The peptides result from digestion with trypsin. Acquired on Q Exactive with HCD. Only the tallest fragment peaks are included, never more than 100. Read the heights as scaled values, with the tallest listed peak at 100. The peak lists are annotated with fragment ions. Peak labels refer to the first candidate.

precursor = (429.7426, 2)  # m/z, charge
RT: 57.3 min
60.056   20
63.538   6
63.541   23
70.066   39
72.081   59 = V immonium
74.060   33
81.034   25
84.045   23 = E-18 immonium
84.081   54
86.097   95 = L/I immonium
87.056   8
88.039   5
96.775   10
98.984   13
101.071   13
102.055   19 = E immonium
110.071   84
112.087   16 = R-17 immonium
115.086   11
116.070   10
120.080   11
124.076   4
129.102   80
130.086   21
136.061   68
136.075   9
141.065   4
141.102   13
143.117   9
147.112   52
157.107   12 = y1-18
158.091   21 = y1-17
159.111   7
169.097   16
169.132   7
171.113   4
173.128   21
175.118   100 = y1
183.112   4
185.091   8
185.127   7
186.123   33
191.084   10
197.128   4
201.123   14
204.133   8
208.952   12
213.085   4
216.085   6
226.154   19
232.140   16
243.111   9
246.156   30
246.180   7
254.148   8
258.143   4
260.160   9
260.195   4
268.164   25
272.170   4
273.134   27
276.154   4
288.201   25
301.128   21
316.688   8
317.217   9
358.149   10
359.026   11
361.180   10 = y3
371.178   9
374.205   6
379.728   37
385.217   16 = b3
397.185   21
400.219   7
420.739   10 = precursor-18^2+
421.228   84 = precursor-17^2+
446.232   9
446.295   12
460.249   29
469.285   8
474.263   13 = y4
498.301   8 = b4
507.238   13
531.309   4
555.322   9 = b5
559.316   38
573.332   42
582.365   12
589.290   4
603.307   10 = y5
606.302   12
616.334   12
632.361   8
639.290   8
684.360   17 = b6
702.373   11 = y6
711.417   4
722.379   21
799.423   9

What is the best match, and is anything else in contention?
RVEIGER
Confidence: high, 99%

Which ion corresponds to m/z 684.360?
For m/z 684.360, the assignment is b6: the first 6 residues (RVEIGE), charge 1+.

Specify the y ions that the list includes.
y1, y3, y4, y5 and y6.